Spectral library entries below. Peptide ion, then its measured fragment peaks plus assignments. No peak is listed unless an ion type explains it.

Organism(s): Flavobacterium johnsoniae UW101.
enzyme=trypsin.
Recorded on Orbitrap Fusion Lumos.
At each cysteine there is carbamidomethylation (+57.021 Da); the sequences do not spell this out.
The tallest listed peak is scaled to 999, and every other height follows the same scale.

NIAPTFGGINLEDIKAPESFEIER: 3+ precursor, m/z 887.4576
[169.097, 42](AP internal)  [171.113, 114](GI internal)  [175.119, 142](y1)  [181.097, 71](PT-H2O internal)  [199.108, 93](PT internal)
[200.139, 841](a2)  [211.108, 73](b2-NH3)  [228.134, 530](b2)  [277.118, 45](FE internal)  [282.145, 141](b3-NH3)
[285.156, 63](GIN internal)  [299.171, 197](b3)  [304.164, 55](y2)  [358.161, 58](LED internal)  [417.246, 66](y3)
[472.207, 58](NLED internal)  [573.303, 53](PTFGGI internal)  [693.357, 122](y5)  [780.388, 146](y6)  [1006.485, 999](y8)
[1009.016, 105](y18²⁺)  [1077.522, 561](y9)  [1082.552, 78](y19²⁺)  [1124.565, 53](y20-NH3²⁺)  [1133.077, 64](y20²⁺)
[1172.591, 62](y21-H2O²⁺)  [1181.600, 149](y21²⁺)  [1205.618, 364](y10)  [1318.702, 328](y11)  [1433.727, 180](y12)
[1562.773, 211](y13)
ID confidence: near certain

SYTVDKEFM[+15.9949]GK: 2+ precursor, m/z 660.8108
[120.081, 48](immonium F)  [129.102, 417](y1-H2O)  [130.086, 91](y1-NH3)  [136.075, 105](immonium Y)  [147.113, 206](y1)
[173.128, 163](TV-CO internal)  [186.124, 193](y2-H2O)  [201.123, 85](TV internal)  [204.134, 112](y2)  [223.108, 999](a2)
[251.103, 404](b2)  [265.118, 62](YT internal)  [334.140, 165](b3-H2O)  [351.169, 70](y3)  [352.151, 182](b3)
[405.215, 61](KEF internal)  [433.209, 92](b4-H2O)  [434.242, 58](y4-CH4SO)  [485.240, 66](y8²⁺)  [498.238, 85](y4)
[503.764, 137](y9-CH4SO²⁺)  [535.764, 145](y9²⁺)  [563.280, 71](y5-CH4SO)  [627.284, 115](y5)  [628.811, 191](precursor-CH4SO²⁺)
[691.380, 81](y6-CH4SO)  [755.376, 211](y6)  [806.406, 258](y7-CH4SO)  [823.385, 66](b7)  [852.392, 66](y7-H2O)
[870.403, 289](y7)  [905.473, 221](y8-CH4SO)  [969.473, 243](y8)  [1006.522, 404](y9-CH4SO)  [1070.519, 322](y9)
ID confidence: near certain

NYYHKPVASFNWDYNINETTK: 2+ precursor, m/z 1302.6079
[248.161, 110](y2)  [250.118, 187](a2)  [266.161, 999](HK internal)  [273.134, 217](YH-CO internal)  [278.113, 335](b2)
[301.129, 299](YH internal)  [349.207, 102](y3)  [429.224, 139](YHK internal)  [441.176, 229](b3)  [478.250, 87](y4)
[550.238, 164](a4)  [578.235, 440](b4)  [592.292, 331](y5)  [689.308, 114](b5-NH3)  [705.375, 90](y6)
[706.330, 498](b5)  [803.389, 94](b6)  [811.877, 75](b13²⁺)  [819.418, 125](y7)  [982.482, 320](y8)
[1097.502, 142](y9)  [1631.737, 107](y13)  [1881.874, 144](y16-NH3)  [1898.892, 265](y16)  [1899.887, 495](y16 isotope)
ID confidence: near certain

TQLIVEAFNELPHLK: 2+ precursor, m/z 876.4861
[230.113, 999](b2)  [235.119, 375](PH internal)  [343.197, 825](b3)  [494.308, 738](y4)  [997.546, 177](y8)
[1068.574, 247](y9)  [1197.625, 187](y10)  [1296.694, 358](y11)  [1409.782, 239](y12)
ID confidence: near certain